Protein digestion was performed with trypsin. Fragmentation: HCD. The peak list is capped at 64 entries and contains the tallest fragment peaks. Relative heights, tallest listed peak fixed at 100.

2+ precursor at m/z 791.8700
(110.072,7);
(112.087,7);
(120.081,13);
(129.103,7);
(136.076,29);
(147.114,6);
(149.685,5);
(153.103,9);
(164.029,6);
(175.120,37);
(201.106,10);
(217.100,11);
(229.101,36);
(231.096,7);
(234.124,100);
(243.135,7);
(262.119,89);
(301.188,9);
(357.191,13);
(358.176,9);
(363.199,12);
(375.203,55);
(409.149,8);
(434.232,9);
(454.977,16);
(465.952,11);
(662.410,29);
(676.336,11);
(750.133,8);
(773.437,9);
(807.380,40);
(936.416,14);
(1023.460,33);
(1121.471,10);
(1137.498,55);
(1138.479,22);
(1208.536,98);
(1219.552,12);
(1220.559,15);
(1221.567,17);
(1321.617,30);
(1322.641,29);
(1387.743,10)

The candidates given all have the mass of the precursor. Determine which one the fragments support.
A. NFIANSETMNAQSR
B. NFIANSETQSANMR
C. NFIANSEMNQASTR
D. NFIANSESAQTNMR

Choice C, NFIANSEMNQASTR. Matched b and y ions by option: 9 for A, 9 for B, 13 for C and 9 for D.

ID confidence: 99%
Peak labels: 112.087 -> Imm-R-NH3, 120.081 -> Imm-F, 175.120 -> y1, 234.124 -> a2, 262.119 -> b2, 357.191 -> b3-H2O, 358.176 -> b3-NH3, 363.199 -> y3, 375.203 -> b3, 434.232 -> y4, 676.336 -> y6, 807.380 -> y7, 936.416 -> y8, 1023.460 -> y9, 1137.498 -> y10, 1208.536 -> y11, 1220.559 -> b11, 1221.567 -> b11 iso1, 1321.617 -> y12